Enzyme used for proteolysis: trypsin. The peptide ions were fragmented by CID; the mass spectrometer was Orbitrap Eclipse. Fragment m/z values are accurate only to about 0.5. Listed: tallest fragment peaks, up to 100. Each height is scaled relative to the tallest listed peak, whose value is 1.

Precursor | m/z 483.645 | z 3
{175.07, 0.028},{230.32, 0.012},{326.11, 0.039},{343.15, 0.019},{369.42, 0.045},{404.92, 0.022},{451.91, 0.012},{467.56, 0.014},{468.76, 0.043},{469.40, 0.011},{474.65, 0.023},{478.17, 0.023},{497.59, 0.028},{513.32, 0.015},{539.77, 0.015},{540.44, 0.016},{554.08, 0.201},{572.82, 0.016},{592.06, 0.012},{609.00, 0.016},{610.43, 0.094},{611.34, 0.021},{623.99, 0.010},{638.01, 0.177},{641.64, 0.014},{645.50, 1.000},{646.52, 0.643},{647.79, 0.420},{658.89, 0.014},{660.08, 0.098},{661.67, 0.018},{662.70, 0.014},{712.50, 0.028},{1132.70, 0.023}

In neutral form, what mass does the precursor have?
Using (m/z − 1.00728) × 3, the mass is 1447.913 Da.

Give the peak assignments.
175.07 = y1 +R; 513.32 = y5; 712.50 = y7 +AQ; 369.42 = b1++ +[TMTpro]-K[TMTpro]; 404.92 = b2++ +A; 468.76 = b3++ +Q; 497.59 = b4++ +G; 554.08 = b5++ +I; 638.01 = b7++ +PA; 326.11 = y3-NH3

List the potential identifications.
- [TMTpro]-K[TMTpro]AQGIPAR: high

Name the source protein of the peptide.
Craniofacial development protein 1 (Cfdp1, O88271), residues 54 to 61.

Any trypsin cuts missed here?
Count: 1. Location: after K1.

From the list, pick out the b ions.
b1, b2, b3, b4, b5 and b7.